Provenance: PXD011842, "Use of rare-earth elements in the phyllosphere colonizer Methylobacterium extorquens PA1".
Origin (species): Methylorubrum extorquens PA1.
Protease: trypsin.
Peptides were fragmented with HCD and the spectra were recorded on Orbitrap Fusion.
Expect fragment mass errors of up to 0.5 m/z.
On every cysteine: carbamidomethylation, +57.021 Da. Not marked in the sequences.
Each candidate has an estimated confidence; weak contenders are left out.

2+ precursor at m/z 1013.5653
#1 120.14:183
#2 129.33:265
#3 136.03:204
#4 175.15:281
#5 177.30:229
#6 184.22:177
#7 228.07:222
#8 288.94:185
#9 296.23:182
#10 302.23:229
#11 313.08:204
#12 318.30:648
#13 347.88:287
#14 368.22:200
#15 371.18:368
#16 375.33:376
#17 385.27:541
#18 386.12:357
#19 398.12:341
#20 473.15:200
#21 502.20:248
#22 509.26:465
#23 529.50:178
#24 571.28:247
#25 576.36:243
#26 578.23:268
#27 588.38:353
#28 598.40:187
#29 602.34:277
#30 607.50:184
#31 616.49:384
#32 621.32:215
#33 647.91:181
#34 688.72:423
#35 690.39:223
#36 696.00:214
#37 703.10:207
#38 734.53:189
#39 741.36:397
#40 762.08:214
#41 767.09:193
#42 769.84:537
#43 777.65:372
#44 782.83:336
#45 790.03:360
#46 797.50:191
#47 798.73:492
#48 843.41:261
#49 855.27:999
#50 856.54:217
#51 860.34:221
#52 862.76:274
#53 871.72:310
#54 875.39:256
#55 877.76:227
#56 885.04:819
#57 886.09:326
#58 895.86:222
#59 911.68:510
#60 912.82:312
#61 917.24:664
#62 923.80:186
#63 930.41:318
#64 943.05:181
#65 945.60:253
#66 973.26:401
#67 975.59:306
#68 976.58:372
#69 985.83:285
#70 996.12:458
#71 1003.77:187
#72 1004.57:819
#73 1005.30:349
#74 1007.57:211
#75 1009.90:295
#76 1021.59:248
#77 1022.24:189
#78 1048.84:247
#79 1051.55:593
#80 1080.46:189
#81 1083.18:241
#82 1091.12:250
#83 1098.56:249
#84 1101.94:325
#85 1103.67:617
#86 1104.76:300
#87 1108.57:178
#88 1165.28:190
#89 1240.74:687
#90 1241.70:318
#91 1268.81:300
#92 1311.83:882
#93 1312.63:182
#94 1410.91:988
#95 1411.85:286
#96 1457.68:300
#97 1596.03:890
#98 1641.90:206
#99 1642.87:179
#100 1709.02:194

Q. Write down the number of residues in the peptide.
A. Number of residues: 20.

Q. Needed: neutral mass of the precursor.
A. 2025.116 Da, obtained as 2 × (m/z − 1.00728).

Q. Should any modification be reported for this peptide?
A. Negative.

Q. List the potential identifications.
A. GFILGGAVAHQLSSGFVPIR (near certain)

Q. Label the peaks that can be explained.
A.
855.27: y17++
1410.91: y13
1596.03: y16
1311.83: y12
1004.57: prec-H2O++
1240.74: y11
318.30: b3
1103.67: y10
1051.55: b11
385.27: y3
911.68: y18++
798.73: y16++
688.72: y6
616.49: b7
1241.70: y11 iso1
975.59: y9
1104.76: y10 iso1
1411.85: y13 iso1
175.15: y1
862.76: y8
177.30: a2
1641.90: b17
1709.02: y17
598.40: b7-H2O
923.80: b10
120.14: imm F
1312.63: y12 iso1
1642.87: b17 iso1

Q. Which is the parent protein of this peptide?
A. Adenine phosphoribosyltransferase (apt, A9W0A8), residues 65 to 84.